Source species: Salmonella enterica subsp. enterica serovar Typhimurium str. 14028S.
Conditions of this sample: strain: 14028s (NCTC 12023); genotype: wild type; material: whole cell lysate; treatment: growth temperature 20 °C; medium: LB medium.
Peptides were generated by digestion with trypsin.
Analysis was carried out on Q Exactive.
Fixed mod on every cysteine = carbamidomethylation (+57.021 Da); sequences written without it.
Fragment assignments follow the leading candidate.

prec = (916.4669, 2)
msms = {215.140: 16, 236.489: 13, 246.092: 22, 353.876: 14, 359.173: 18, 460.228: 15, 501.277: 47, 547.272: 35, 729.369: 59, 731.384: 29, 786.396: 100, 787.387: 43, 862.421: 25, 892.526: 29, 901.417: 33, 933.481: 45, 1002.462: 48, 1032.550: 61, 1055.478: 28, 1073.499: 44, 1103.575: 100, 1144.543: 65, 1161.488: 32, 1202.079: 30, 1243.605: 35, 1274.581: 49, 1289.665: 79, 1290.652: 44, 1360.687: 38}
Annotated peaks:
| m/z | ion |
|---|---|
| 215.140 | a2 |
| 547.272 | y5 |
| 729.369 | b6 |
| 731.384 | y7 |
| 786.396 | y15-H2O 2+ |
| 862.421 | y8 |
| 933.481 | y9 |
| 1032.550 | y10 |
| 1103.575 | y11 |
| 1289.665 | y12 |
| 1360.687 | y13 |
Possible identities:
1. ELTQAWAVAMALGVEDK (prob. 0.99)
Modifications: none | Elemental formula: C81H130N20O26S | Calculated mass: 1830.9186 Da | Precursor error: +0.4 ppm | Cleavages seen: 8 of 16 | Neutral mass: 1830.919 Da
Probable second peptide in the scan: NMITGAAQM(+15.99)DGAILVVAATDGPMPQTR (3+, m/z 915.79): b2 246.092, b3 359.173, y4 501.277, y8 901.417, y9 1002.462, y10 1073.499, y11 1144.543, y12 1243.605